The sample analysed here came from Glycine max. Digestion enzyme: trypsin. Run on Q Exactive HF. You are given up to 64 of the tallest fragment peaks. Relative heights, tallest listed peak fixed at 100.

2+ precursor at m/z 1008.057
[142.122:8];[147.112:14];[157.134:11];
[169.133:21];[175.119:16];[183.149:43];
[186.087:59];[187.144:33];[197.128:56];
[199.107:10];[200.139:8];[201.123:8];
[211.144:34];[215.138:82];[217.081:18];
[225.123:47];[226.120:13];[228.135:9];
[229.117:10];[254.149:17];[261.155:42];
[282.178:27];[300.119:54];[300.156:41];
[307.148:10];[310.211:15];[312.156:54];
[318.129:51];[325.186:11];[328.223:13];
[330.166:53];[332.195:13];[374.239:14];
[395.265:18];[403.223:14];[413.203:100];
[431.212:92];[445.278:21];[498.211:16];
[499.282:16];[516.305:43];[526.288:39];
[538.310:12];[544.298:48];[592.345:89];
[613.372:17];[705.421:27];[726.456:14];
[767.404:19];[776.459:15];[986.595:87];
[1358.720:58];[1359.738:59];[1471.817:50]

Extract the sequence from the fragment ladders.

For precursor m/z 1008.057 and charge 2+: neutral mass 2014.099 Da.

y series, read from the C-terminus, starting from water plus a proton (19.018):
y1 147.112: +128.094 = K
y2 261.155: +114.043 = N
y3 374.239: +113.084 = L/I
y4 445.278: +71.039 = A
y5 592.345: +147.067 = F
y6 705.421: +113.076 = L/I
y7 776.459: +71.038 = A
y9 986.595: +210.136 = perhaps L/I + P (order unknown)
y ion 1358.720: +372.125 = a gap of unknown composition
y ion 1471.817: +113.097 = L/I
From the end of the y ladder to the whole peptide (MH+): 543.29 = a gap of unknown composition

From a start of one proton (1.007), the b ions read from the N-terminal end:
b2 215.138: +214.131 = perhaps L/I + T (order unknown)
b3 330.166: +115.028 = D
b4 431.212: +101.046 = T
b5 544.298: +113.086 = L/I

The steps fix (214.131 Da)DTLL(372.125 Da)(210.136 Da)ALFALNK, where a mass stands for residues that they leave open. Any L could be I.

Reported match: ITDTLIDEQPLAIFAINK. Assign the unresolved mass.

IT accounts for the 214.131 gap (calc. 214.132).
DEQ accounts for the 372.125 gap (calc. 372.128).
PL accounts for the 210.136 gap (calc. 210.137).
Calculated mass 2014.099 Da; observed 2014.099 Da.

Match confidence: near certain, 99%
Marked peaks: 147.112 (y1), 183.149 (internal PL-CO), 187.144 (a2), 197.128 (b2-H2O), 200.139 (internal IN-CO), 201.123 (internal ID-CO), 211.144 (internal PL), 215.138 (b2), 217.081 (internal TD), 226.120 (internal QP), 228.135 (internal IN), 229.117 (internal ID), 261.155 (y2), 282.178 (internal PLA), 300.119 (internal TDT-H2O), 310.211 (internal TLI-H2O), 312.156 (b3-H2O), 318.129 (internal TDT), 328.223 (internal TLI), 330.166 (b3), 332.195 (internal AIF), 374.239 (y3), 395.265 (internal PLAI), 413.203 (b4-H2O), 431.212 (b4), 445.278 (y4), 526.288 (b5-H2O), 544.298 (b5), 592.345 (y5), 613.372 (internal PLAIFA), 705.421 (y6), 776.459 (y7), 986.595 (y9), 1358.720 (y12), 1471.817 (y13)